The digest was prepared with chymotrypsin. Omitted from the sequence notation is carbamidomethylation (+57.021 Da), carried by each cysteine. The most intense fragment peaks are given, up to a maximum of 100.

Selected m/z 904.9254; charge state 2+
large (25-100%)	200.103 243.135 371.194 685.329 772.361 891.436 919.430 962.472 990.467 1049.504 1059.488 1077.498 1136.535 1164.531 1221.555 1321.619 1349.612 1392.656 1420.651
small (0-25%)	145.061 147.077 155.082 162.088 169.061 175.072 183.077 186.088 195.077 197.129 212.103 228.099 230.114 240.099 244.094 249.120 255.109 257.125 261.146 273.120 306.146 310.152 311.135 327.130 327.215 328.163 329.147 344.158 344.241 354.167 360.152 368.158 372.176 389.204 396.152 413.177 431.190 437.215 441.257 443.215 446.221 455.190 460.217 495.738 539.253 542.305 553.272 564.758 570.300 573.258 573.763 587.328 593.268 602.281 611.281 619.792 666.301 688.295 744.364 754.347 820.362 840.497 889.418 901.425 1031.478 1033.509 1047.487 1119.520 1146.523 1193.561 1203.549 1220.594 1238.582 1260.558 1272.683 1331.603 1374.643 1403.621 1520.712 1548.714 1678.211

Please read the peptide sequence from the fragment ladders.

The precursor is at m/z 904.9254, its charge is 2+, and its neutral mass is 1807.836 Da.

For the b series, read from the N-terminus and start from a proton (1.007):
b ion 327.215: +326.208 = unidentified residues
b ion 441.257: +114.042 = N
b ion 570.300: +129.043 = E
b ion 685.329: +115.029 = D
b ion 772.361: +87.032 = S
b ion 919.430: +147.069 = F
b ion 990.467: +71.037 = A
b ion 1077.498: +87.031 = S
b ion 1164.531: +87.033 = S
b ion 1221.555: +57.024 = G
b ion 1349.612: +128.057 = Q
b ion 1420.651: +71.039 = A
b ion 1548.714: +128.063 = Q
MH+ - H2O - last b ion: 242.12 = a gap that could be E + L/I, or K + N, or N + Q

Combined: {326.208}NEDSFASSGQAQ{242.12}. These steps give only the mass of each gap.

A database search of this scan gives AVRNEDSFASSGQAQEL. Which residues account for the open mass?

326.208 = AVR (calculated 326.207)
242.12 = EL (calculated 242.127)
Peptide mass: 1807.834 Da (calculated).

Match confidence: firm, 99%
Matched peaks: 990.467 (b(9)); 685.329 (b(6)); 1392.656 (a(14)); 1349.612 (b(13)); 1321.619 (a(13)); 919.430 (b(8)); 962.472 (a(9)); 1077.498 (b(10)); 1221.555 (b(12)); 1420.651 (b(14)); 243.135 (y(2)-18); 200.103 (int QA); 891.436 (a(8)); 371.194 (y(3)-18); 772.361 (b(7)); 1049.504 (a(10)); 1059.488 (b(10)-18); 1164.531 (b(11)); 1136.535 (a(11)); 329.147 (int AQE); 186.088 (int GQ); 273.120 (int SGQ); 570.300 (b(5)); 1520.712 (a(15)); 1193.561 (a(12)); 1548.714 (b(15)); 257.125 (int GQA); 539.253 (b(10)^2); 389.204 (y(3)); 1146.523 (b(11)-18); 327.215 (b(3)); 311.135 (int AQE-18); 360.152 (int SSGQ); 573.763 (b(11)-18^2); 495.738 (b(9)^2); 145.061 (int SG); 261.146 (y(2)); 542.305 (a(5)); 328.163 (int QAQ); 344.158 (int SGQA); 754.347 (b(7)-18); 460.217 (b(8)^2); 372.176 (y(3)-17); 744.364 (a(7)); 441.257 (b(4)); 1203.549 (b(12)-18); 901.425 (b(8)-18); 306.146 (int SFA); 1403.621 (b(14)-17); 611.281 (b(12)^2); 602.281 (b(12)-18^2); 147.077 (int SS-28); 443.215 (y(4)-17); 666.301 (b(13)-18^2); 175.072 (int SS); 1331.603 (b(13)-18); 255.109 (int SGQ-18); 244.094 (int NE); 553.272 (b(5)-17)